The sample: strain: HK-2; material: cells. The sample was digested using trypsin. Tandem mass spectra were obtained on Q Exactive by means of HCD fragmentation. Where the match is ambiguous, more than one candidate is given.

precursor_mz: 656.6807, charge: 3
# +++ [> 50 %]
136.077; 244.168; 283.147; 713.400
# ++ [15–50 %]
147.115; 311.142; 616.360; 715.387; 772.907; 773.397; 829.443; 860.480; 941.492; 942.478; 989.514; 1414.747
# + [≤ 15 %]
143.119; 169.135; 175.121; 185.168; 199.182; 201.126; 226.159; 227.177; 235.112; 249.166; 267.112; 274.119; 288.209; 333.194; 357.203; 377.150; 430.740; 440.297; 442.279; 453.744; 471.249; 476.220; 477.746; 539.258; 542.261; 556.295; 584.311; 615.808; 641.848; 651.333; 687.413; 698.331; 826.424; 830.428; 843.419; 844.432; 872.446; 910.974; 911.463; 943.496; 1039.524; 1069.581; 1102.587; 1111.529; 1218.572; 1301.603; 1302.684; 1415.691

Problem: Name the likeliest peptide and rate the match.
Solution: {"FYIDFGGVKPMGSEPVPK": "99%"}

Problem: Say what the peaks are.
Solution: 136.077 imm Y; 147.115 y1; 226.159 y2-H2O; 244.168 y2; 283.147 a2; 311.142 b2; 357.203 y7++; 377.150 internal-DFGG; 440.297 y4; 471.249 y9++; 539.258 b4; 641.848 y13++; 713.400 y7; 715.387 y14++; 772.907 y15++; 826.424 y8-H2O; 829.443 y16++; 844.432 y8; 910.974 y17++; 911.463 b17++; 941.492 y9; 1069.581 y10

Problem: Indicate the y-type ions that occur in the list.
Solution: y1, y2, y4, y7, y8, y9, y10, y13, y14, y15, y16 and y17.

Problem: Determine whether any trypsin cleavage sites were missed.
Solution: No missed sites.

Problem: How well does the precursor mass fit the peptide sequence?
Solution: The calculated m/z is 656.6694, so the error is +17.3 ppm.